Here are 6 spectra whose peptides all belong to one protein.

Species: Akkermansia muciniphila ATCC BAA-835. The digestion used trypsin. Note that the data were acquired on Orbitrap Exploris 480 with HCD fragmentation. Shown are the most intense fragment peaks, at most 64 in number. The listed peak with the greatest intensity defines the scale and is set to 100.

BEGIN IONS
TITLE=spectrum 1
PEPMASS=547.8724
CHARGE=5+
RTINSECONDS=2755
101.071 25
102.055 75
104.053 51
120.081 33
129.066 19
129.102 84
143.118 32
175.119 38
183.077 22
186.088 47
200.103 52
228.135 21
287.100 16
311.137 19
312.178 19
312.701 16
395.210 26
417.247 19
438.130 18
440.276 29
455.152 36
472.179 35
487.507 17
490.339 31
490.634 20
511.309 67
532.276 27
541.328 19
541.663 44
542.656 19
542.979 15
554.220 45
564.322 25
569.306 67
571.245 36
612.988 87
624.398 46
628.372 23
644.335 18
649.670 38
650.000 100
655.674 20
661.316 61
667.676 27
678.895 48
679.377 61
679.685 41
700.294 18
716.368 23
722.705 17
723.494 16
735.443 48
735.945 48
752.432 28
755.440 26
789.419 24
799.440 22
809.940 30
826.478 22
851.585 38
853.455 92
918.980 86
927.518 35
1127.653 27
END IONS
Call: GQGDNVEAQMSDFTKSLTAMLAKHR
Reliability: 0.99
Peak assignments: 101.071 imm. Q; 102.055 imm. E; 104.053 imm. M; 120.081 imm. F; 175.119 y1; 186.088 b2; 200.103 int(AQ); 287.100 int(GDN); 312.178 y2; 312.701 y5 2+; 440.276 y3; 455.152 b5-NH3; 472.179 b5; 511.309 y4; 554.220 b6-NH3; 564.322 y10 2+; 569.306 y15 3+; 571.245 b6; 612.988 y16 3+; 624.398 y5; 628.372 y11 2+; 655.674 y17 3+; 678.895 y12 2+; 700.294 b7; 752.432 y13 2+; 755.440 y6; 809.940 y14 2+; 826.478 y7; 853.455 y15 2+; 918.980 y16 2+; 927.518 y8; 1127.653 y10

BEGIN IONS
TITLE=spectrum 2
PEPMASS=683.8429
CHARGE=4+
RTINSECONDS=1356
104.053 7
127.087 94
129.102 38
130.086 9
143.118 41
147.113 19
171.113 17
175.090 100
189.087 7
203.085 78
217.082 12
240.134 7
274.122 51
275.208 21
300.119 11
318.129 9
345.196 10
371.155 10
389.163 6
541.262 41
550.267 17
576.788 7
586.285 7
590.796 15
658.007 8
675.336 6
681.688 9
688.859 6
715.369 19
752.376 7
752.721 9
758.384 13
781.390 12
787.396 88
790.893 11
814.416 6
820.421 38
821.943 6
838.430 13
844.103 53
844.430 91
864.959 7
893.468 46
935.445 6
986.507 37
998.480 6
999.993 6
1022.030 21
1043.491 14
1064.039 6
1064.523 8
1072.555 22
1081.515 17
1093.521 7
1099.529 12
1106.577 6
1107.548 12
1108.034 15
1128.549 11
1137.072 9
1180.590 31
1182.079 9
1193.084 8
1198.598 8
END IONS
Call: AMAVSETAWGSHKNRPSLEEFEKK
Reliability: 0.99
Peak assignments: 104.053 imm. M; 129.102 y1-H2O; 130.086 y1-NH3; 143.118 int(AV-CO); 147.113 y1; 171.113 int(AV); 175.090 a2; 189.087 int(SE-CO); 203.085 b2; 217.082 int(SE); 274.122 b3; 275.208 y2; 300.119 int(SET-H2O); 318.129 int(SET); 658.007 y16 3+; 681.688 y17 3+; 688.859 y11 2+; 715.369 y18 3+; 758.384 y19 3+; 787.396 y20 3+; 820.421 y21 3+; 844.103 y22 3+; 844.430 y22 3+ isotope; 864.959 y14 2+; 893.468 y15 2+; 986.507 y16 2+; 1022.030 y17 2+; 1064.039 y18-NH3 2+; 1072.555 y18 2+; 1106.577 y9; 1128.549 y19-NH3 2+; 1137.072 y19 2+; 1180.590 y20 2+

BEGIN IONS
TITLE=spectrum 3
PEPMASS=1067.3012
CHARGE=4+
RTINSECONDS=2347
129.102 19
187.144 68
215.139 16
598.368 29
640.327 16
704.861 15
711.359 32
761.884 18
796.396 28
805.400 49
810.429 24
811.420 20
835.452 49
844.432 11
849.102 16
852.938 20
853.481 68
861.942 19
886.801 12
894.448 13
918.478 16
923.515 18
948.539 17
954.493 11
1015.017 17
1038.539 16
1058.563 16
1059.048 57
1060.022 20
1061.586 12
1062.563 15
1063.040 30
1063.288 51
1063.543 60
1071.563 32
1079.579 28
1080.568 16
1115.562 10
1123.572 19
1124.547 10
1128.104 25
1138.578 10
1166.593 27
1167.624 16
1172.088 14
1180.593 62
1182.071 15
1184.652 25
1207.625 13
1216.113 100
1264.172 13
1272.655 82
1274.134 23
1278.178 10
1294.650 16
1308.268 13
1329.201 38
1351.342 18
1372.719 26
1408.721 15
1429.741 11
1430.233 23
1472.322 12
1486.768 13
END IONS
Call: TIGAVRPSAPESQNNSLLANEGMYTKKELQDLVAYCKAR
Reliability: 0.99
Peak assignments: 187.144 a2; 215.139 b2; 598.368 b6; 640.327 y5; 704.861 b14 2+; 711.359 y6; 761.884 b15 2+; 796.396 b16-H2O 2+; 805.400 b16 2+; 810.429 y7; 852.938 b17-H2O 2+; 853.481 b9; 861.942 b17 2+; 918.478 b18 2+; 923.515 y8; 1038.539 y9; 1059.048 y18 2+; 1061.586 b11-H2O; 1062.563 b11-NH3; 1063.040 parent-NH3 4+; 1063.288 parent-NH3 4+ isotope; 1063.543 parent-NH3 4+ 2nd isotope; 1079.579 b11; 1123.572 y19 2+; 1138.578 y30 3+; 1172.088 y20-NH3 2+; 1180.593 y20 2+; 1216.113 y21 2+; 1272.655 y22 2+; 1329.201 y23 2+; 1351.342 y37 3+; 1372.719 y24 2+; 1408.721 b14; 1429.741 b27 2+; 1430.233 b27 2+ isotope; 1486.768 y26 2+

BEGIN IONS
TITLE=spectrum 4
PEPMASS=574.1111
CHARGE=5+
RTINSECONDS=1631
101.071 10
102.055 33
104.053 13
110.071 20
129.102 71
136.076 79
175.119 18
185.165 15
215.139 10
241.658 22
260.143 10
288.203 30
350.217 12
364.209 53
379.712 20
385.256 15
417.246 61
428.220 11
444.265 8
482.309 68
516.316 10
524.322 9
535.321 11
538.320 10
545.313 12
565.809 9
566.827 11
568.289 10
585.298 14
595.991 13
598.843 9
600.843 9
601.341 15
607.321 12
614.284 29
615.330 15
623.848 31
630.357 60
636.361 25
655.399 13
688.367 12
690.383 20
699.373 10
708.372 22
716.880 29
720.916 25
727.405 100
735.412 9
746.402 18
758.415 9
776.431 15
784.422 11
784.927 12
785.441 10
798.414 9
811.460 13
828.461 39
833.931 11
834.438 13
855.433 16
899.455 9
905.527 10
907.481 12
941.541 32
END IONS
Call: IVHEQKVAGLGNEGYAMKLTPGGVELR
Reliability: 0.99
Peak assignments: 101.071 imm. Q; 102.055 imm. E; 104.053 imm. M; 110.071 imm. H; 136.076 imm. Y; 175.119 y1; 185.165 a2; 215.139 int(LT); 260.143 int(MK); 288.203 y2; 350.217 b3; 364.209 y7 2+; 417.246 y3; 444.265 int(AMKL); 516.316 y4; 535.321 y10 2+; 538.320 b10 2+; 566.827 b11 2+; 600.843 y11 2+; 607.321 b5; 615.330 b12-NH3 2+; 623.848 b12 2+; 630.357 y6; 636.361 y12 2+; 688.367 b13 2+; 708.372 b14-NH3 2+; 716.880 b14 2+; 727.405 y7; 735.412 b6; 746.402 y14 2+; 798.414 b15 2+; 828.461 y8; 833.931 b16 2+; 834.438 b16 2+ isotope; 899.455 b17 2+; 905.527 b8; 941.541 y9

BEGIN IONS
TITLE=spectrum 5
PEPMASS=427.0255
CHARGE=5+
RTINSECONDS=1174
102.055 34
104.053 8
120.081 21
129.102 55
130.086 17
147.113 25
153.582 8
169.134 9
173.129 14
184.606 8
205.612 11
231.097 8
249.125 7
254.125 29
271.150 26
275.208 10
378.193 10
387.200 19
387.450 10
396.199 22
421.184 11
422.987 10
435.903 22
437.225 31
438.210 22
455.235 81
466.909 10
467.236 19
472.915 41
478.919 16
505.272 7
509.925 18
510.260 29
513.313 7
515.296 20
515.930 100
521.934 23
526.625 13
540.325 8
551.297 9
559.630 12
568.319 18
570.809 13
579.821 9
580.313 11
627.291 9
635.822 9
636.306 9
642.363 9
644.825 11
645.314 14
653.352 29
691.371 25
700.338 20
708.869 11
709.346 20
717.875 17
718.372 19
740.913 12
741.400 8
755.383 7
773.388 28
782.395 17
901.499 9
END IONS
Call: NRPSLEEFEKKMETHKK
Reliability: 0.99
Peak assignments: 102.055 imm. E; 104.053 imm. M; 120.081 imm. F; 129.102 y1-H2O; 130.086 y1-NH3; 147.113 y1; 184.606 b3 2+; 231.097 int(ET); 254.125 b2-NH3; 271.150 b2; 275.208 y2; 378.193 y6-H2O 2+; 387.200 y6 2+; 435.903 y10 3+; 437.225 b4-H2O; 438.210 b4-NH3; 455.235 b4; 478.919 y11 3+; 513.313 y4; 515.296 y8 2+; 521.934 y12 3+; 540.325 a5; 551.297 b5-NH3; 559.630 y13 3+; 568.319 b5; 570.809 y9-H2O 2+; 579.821 y9 2+; 642.363 y5; 653.352 y10 2+; 708.869 y11-H2O 2+; 717.875 y11 2+; 718.372 y11 2+ isotope; 755.383 y6-H2O; 773.388 y6; 782.395 y12 2+; 901.499 y7

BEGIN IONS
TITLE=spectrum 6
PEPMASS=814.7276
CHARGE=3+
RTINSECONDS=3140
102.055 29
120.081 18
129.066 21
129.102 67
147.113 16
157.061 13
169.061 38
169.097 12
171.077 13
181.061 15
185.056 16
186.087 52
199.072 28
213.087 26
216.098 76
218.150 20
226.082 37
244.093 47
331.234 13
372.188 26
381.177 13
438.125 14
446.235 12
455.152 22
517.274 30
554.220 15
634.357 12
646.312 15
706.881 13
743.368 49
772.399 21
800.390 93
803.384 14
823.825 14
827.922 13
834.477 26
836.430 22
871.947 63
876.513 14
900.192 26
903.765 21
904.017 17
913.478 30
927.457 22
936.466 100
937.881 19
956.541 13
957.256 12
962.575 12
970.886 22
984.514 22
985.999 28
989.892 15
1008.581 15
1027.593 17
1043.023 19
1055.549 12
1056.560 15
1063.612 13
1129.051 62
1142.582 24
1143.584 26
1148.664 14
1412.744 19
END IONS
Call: GQGDNVEAQMSDFTKSLTAMLAK
Reliability: 0.99
Peak assignments: 102.055 imm. E; 120.081 imm. F; 129.102 y1-H2O; 147.113 y1; 169.061 b2-NH3; 186.087 b2; 218.150 y2; 226.082 b3-NH3; 331.234 y3; 455.152 b5-NH3; 554.220 b6-NH3; 634.357 y6; 706.881 y13 2+; 772.399 y14 2+; 827.922 y15-NH3 2+; 834.477 y8; 836.430 y15 2+; 871.947 y16 2+; 927.457 y17-H2O 2+; 936.466 y17 2+; 962.575 y9; 985.999 y18 2+; 1043.023 y19 2+; 1063.612 y10; 1129.051 y21 2+; 1412.744 y13
Probably mixed in: NEPDPAFSLKPVAARLSELLGKDVKFVSAAIGPEAEAAR (5+, m/z 813.64): 244.093 b2; 446.235 y4; 517.274 y5; 646.312 y6; 743.368 y7; 800.390 y8; 913.478 y9; 984.514 y10; 1055.549 y11; 1142.582 y12

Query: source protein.
beta-N-acetylhexosaminidase (Amuc_1032, B2UQX3).

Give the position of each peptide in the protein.
IVHEQKVAGLGNEGYAMKLTPGGVELR (43-69), TIGAVRPSAPESQNNSLLANEGMYTKKELQDLVAYCKAR (164-202), GQGDNVEAQMSDFTKSLTAMLAK (299-321), GQGDNVEAQMSDFTKSLTAMLAKHR (299-323), AMAVSETAWGSHKNRPSLEEFEKK (444-467), NRPSLEEFEKKMETHKK (457-473).

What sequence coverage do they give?
121 of 518 residues (23%).